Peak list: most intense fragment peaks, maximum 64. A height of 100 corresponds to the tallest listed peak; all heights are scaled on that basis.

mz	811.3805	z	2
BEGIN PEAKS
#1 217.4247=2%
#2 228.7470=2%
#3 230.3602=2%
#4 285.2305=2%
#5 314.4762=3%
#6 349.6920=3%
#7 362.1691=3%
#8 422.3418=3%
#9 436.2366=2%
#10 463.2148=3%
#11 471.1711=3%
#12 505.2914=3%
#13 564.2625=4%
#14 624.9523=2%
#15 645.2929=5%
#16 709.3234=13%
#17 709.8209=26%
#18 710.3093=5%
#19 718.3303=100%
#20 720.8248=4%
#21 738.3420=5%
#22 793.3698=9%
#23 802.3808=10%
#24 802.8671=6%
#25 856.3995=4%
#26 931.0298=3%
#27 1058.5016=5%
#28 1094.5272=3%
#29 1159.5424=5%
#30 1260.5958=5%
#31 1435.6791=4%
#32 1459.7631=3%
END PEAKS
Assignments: {"y3 +NTQ": 362.1691, "y4 +T": 463.2148, "y5 +T": 564.2625, "y10": 1094.5272, "y13 +PDE": 1435.6791, "y13++": 718.3303, "b8": 856.3995, "b10 +TT": 1058.5016, "b11 +T": 1159.5424, "b12 +T": 1260.5958, "b14++ +NT": 738.3420, "y13-H2O++": 709.3234, "y13-NH3++": 709.8209, "b7-H2O": 710.3093, "p-H2O++": 802.3808, "p-NH3++": 802.8671, "PDEE internal": 471.1711}
Putative IDs:
1) SVPDEEAKTTTTNTQ (0.99)
Elemental formula: C65H108N18O30 | Monoisotopic mass: 1620.7479 Da | Backbone bonds with an ion: 7 of 14 | From protein: Caldesmon (CALD1, Q05682) | Position in protein: 73-87 | Organism: Homo sapiens | Stretches of unproven order: S1-V2, P3-E5, E6-K8, N13-T14

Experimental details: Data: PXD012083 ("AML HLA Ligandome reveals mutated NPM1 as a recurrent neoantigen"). Sample: Homo sapiens. The study profiles HLA class I and class II (HLA-DR) ligandomes of primary acute myeloid leukemia tumor samples and two AML cell lines to look for endogenous neoantigens from recurrent shared mutations such as NPM1. Thirteen patient PBMC samples were each measured three times with complementary acquisition methods on an Orbitrap Elite, and the cell lines were measured on a Fusion Lumos. The sample: material: peripheral blood mononuclear cells; clinical group: acute myeloid leukemia; extract: HLA-bound peptides (immunoprecipitation). There was no protease digestion in this experiment. Fragmentation | CID.